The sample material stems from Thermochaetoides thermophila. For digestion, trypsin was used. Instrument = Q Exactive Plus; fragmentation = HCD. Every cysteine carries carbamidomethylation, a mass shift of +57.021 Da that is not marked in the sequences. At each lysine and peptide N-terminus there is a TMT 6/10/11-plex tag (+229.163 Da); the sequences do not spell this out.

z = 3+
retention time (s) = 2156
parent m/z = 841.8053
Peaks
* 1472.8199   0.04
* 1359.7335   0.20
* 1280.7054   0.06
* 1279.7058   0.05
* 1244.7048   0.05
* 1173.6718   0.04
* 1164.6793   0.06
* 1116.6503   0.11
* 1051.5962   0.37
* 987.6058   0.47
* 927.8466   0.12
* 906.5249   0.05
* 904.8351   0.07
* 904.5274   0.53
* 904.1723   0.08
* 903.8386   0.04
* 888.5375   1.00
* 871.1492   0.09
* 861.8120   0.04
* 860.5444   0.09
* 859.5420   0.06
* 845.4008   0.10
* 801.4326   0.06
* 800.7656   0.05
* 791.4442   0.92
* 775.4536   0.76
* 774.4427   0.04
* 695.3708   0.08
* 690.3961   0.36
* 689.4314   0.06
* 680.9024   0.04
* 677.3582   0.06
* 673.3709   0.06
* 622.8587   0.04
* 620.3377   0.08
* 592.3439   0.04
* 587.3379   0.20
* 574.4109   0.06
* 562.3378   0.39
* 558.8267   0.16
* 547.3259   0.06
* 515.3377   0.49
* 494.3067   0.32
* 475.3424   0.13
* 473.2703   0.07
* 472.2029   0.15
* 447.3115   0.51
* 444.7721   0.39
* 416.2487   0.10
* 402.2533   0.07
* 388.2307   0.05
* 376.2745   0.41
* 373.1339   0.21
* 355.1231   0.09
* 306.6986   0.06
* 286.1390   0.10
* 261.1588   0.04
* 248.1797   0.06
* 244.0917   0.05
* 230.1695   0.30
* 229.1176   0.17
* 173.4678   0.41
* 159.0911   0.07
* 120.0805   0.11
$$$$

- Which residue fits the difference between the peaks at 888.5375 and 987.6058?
  For a gap of 99.0683, the match is valine (V), with residue mass 99.0684.

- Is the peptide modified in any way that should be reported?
  Yes. On the peptide: deamidation on N11.

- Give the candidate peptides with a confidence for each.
  #1 ATIPYIVEGAN[Deamidated]LFITQDAK (prob. 0.99)

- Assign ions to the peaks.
  y1 376.27; y2 447.31; y3 562.34; y4 690.40; y5 791.44; y6 904.53; y7 1051.60; y8 1164.68; y9 1279.71; b2 402.25; b3 515.34; b5 775.45; b6 888.54; b7 987.61; b8 1116.65; b9 1173.67; b10 1244.70; b11 1359.73; b12 1472.82; y4-NH3 673.37; a6 860.54; VE internal 229.12; QD internal 244.09; LF internal 261.16; VEG internal 286.14; EGAN[Deamidated] internal 373.13; Imm-F 120.08; tag ion 230.17; y9 isotope 1280.71

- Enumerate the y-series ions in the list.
  y1, y2, y3, y4, y5, y6, y7, y8 and y9.

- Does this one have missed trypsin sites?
  It has none.